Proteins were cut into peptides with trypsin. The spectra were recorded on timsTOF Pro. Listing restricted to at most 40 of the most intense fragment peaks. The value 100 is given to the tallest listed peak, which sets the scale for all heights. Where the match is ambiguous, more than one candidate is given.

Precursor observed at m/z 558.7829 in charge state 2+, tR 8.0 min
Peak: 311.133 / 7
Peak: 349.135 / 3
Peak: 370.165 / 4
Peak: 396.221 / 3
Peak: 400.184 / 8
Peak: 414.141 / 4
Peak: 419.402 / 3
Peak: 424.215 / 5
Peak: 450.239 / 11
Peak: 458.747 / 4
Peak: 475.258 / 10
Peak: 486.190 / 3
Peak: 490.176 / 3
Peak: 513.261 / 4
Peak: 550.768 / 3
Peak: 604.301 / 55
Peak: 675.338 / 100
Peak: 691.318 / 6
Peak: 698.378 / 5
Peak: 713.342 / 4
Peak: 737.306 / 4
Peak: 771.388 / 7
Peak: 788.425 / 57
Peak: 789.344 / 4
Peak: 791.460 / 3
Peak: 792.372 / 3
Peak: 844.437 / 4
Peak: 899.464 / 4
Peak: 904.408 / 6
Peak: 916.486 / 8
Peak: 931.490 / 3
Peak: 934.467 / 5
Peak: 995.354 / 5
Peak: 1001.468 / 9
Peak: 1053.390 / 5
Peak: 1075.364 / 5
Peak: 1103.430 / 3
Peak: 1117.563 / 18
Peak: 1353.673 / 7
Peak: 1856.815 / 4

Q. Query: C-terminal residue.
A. The residue is arginine (R).

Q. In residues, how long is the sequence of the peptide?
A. Length: 10 residues.

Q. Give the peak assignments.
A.
| m/z | ion |
|---|---|
| 675.338 | y6+ |
| 788.425 | y7+ |
| 604.301 | y5+ |
| 450.239 | y8-NH3++ |
| 475.258 | y4+ |
| 916.486 | y8+ |
| 771.388 | y7-NH3+ |
| 311.133 | b3-H2O+ |
| 424.215 | b4-H2O+ |
| 513.261 | b5+ |
| 899.464 | y8-NH3+ |
| 458.747 | y8++ |
| 713.342 | b7+ |

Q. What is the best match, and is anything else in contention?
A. EAQLAEAQTR (99%)

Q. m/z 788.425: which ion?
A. Assignment for m/z 788.425: y7+, i.e. the last 7 residues (LAEAQTR), charge 1+.

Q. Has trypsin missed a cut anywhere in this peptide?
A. Count: 0.

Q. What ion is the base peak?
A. The signal at m/z 675.338 corresponds to y6+, namely the last 6 residues (AEAQTR), charge 1+.

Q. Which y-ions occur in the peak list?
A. y4, y5, y6, y7 and y8.